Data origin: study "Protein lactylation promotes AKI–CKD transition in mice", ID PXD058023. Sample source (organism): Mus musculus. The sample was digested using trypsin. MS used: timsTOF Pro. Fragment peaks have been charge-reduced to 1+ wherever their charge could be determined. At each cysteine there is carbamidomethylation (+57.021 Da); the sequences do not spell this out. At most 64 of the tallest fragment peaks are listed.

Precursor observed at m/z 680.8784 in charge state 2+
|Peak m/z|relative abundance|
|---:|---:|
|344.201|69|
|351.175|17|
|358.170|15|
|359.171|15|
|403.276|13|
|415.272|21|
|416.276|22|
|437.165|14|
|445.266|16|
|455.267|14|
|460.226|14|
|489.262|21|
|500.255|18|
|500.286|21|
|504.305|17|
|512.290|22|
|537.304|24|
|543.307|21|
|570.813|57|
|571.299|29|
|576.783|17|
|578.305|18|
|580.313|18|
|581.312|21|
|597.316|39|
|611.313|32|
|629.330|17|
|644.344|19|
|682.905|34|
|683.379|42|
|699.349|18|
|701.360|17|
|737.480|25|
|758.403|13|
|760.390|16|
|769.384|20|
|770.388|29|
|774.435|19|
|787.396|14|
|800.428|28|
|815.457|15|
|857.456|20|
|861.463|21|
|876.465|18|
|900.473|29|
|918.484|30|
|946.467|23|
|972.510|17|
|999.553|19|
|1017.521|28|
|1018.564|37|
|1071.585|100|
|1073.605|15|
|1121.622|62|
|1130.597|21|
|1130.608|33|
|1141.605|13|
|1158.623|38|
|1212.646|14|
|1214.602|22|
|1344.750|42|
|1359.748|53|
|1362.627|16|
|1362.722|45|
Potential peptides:
- VIMVGSGGVGK[+86.0368]SAL (strong)
Explained intensity: 36%
Cleavages seen: 10 of 13
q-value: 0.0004
Precursor neutral mass: 1359.742 Da
Annotation:
* 1071.585 = b11
* 344.201 = b3
* 570.813 = b12-H2O++
* 1158.623 = b12
* 918.484 = y10
* 571.299 = b12-NH3++
* 900.473 = y10-H2O
* 800.428 = b9
* 1130.597 = y12-H2O
* 543.307 = y5-H2O
* 500.286 = b5
* 861.463 = y9
* 857.456 = b10
* 774.435 = y8
* 999.553 = y11-H2O
* 644.344 = b7
* 504.305 = y4
* 701.360 = b8
* 1212.646 = b13-NH3
* 1141.605 = b12-NH3